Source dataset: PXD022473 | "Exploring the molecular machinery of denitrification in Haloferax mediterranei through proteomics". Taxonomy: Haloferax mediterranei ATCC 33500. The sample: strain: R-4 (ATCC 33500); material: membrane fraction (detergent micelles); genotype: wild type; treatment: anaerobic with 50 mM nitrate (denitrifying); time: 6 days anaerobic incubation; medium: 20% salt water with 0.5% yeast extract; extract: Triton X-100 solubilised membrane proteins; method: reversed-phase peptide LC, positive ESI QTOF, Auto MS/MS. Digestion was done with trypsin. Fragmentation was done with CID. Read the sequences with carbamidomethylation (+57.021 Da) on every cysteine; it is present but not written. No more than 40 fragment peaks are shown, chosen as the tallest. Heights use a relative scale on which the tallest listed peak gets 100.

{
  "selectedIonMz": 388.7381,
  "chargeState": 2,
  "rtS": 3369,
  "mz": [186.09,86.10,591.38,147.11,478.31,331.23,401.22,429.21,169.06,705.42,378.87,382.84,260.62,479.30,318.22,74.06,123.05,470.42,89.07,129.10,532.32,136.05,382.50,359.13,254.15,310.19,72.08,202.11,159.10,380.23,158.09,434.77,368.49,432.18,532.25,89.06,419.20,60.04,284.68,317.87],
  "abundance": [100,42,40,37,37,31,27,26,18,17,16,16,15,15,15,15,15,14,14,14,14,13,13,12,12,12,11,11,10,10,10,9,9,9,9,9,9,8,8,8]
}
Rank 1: ANIFALK (prob. 99%)
Elemental formula: C37H61N9O9
Calculated mass: 775.4592 Da
Error: +3.1 ppm
Taxon: Haloferax mediterranei
Residues the ladder does not order: A5-L6
Peak annotations:
b2 186.09
immonium L/I 86.10
y5 591.38
y1 147.11
y4 478.31
y3 331.23
b4-17 429.21
b2-17 169.06
y6 705.42
y1-18 129.10
p-17^2 380.23
a2 158.09